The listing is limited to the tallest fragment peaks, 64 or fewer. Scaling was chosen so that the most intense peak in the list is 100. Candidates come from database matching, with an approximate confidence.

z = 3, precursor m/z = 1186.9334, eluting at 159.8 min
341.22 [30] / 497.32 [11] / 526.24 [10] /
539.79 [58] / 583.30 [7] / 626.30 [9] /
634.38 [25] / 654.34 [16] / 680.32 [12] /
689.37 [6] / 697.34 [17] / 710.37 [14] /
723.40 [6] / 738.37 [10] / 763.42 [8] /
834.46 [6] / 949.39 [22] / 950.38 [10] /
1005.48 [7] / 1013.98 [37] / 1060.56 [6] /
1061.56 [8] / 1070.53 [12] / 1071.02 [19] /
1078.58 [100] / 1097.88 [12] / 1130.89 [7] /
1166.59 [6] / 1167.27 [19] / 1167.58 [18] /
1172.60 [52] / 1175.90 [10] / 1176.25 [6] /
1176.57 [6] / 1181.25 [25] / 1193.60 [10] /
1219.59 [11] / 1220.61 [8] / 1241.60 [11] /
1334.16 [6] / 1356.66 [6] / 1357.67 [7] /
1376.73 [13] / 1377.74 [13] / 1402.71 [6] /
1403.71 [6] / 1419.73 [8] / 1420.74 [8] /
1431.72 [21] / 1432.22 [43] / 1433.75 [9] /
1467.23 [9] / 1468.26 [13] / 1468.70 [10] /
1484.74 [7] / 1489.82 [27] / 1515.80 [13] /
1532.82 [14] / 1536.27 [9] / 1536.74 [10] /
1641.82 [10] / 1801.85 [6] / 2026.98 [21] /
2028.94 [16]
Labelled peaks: 341.22 -> y3; 497.32 -> y4; 634.38 -> y5; 763.42 -> y6; 834.46 -> y7; 1078.58 -> y9; 539.79 -> y9^2; 1193.60 -> y10; 1356.66 -> y11; 1484.74 -> y12; 1801.85 -> y15; 1013.98 -> y17^2; 1070.53 -> y18^2; 1241.60 -> y21^2; 1431.72 -> y25^2; 1467.23 -> y26^2; 626.30 -> b5; 697.34 -> b6; 1419.73 -> b13; 710.37 -> b13^2; 1532.82 -> b14; 1061.56 -> y9-NH3; 1176.57 -> y10-NH3; 1005.48 -> y17-NH3^2; 680.32 -> b6-NH3; 1060.56 -> b10-NH3; 1402.71 -> b13-NH3; 1515.80 -> b14-NH3; 1181.25 -> parent-NH3^3; 526.24 -> int PGYHA; 738.37 -> int PFAEHR; 1071.02 -> y18^2 M+1; 1357.67 -> y11 M+1; 1403.71 -> b13-NH3 M+1; 1420.74 -> b13 M+1; 1432.22 -> y25^2 M+1
Sequences that fit:
1. [Carbamyl]-KPGYHAPVALLNDIPQSTEQYDPFAEHRPPK, probability 99%
PTMs: carbamylation on the N-terminus; Formula: C161H240N44O48; Theoretical neutral mass: 3557.7692 Da; Mass error: +2.6 ppm; Bond coverage: 15 of 30; From protein: Splicing factor 3B subunit 1 (SF3B1, O75533); Position in protein: 81-111; Taxon: Homo sapiens

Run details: The sample comes from Homo sapiens. The sample: strain: LoVo. Proteins were cut into peptides with trypsin. The fragmentation method was HCD.